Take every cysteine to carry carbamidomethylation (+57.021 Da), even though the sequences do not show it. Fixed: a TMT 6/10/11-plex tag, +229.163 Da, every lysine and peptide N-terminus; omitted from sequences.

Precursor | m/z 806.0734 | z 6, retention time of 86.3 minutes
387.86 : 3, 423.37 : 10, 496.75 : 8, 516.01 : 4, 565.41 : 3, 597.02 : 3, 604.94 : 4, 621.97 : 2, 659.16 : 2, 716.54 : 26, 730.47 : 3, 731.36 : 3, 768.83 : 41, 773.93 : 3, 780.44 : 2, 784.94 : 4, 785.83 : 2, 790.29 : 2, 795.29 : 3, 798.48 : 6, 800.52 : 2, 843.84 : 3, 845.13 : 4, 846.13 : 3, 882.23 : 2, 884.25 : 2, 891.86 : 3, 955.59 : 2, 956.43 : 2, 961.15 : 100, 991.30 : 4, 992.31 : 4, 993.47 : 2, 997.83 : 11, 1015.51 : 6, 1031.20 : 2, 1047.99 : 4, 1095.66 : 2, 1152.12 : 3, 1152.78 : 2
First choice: SNTGGQAFPQCVFDHWQILPGDPFDNSSRPSQVVAETRK (60%) or another sequence or form (40%)
Measured neutral mass: 4830.397 Da
Annotation: 845.13 is b7, 423.37 is b7^2, 992.31 is b8, 846.13 is b7 M+1, 993.47 is b8 M+1

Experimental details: The sample analysed here came from Mus musculus. Enzyme used for proteolysis: trypsin. Method used for fragmentation: CID. Expect fragment mass errors of up to 0.5 m/z.